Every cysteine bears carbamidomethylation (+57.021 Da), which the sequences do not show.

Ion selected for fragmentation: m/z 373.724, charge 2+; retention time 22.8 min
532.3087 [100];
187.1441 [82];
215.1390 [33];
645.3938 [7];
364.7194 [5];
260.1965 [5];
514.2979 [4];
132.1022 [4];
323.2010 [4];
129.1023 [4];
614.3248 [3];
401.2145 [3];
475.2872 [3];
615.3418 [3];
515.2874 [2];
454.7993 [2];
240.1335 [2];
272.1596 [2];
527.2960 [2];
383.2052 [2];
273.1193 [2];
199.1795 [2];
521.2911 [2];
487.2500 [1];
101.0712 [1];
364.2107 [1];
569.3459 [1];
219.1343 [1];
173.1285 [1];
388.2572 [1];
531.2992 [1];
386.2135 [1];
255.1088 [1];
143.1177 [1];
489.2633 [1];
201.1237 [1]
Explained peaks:
132.1022  y1 +L
260.1965  y2 +K
388.2572  y3 +Q
475.2872  y4 +S
532.3087  y5 +G
645.3938  y6 +L
323.2010  y6++
215.1390  b2 +TL
272.1596  b3 +G
487.2500  b5 +SQ
615.3418  b6 +K
514.2979  y5-H2O
515.2874  y5-NH3
187.1441  a2
364.7194  prec-H2O++
255.1088  internal-GSQ-H2O
273.1193  internal-GSQ
401.2145  internal-GSQK
101.0712  immonium Q
Best hit: TLGSQKL
P(correct): 99%
PTMs: none | Formula: C32H59N9O11 | Theoretical neutral mass: 745.4334 Da | Explained intensity: 90% | Backbone bonds with an ion: 6 of 6 | Neutral mass: 745.433 Da

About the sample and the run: Recorded for this sample: run type: standard. For these spectra the fragmentation method was HCD. Material: synthetic peptides.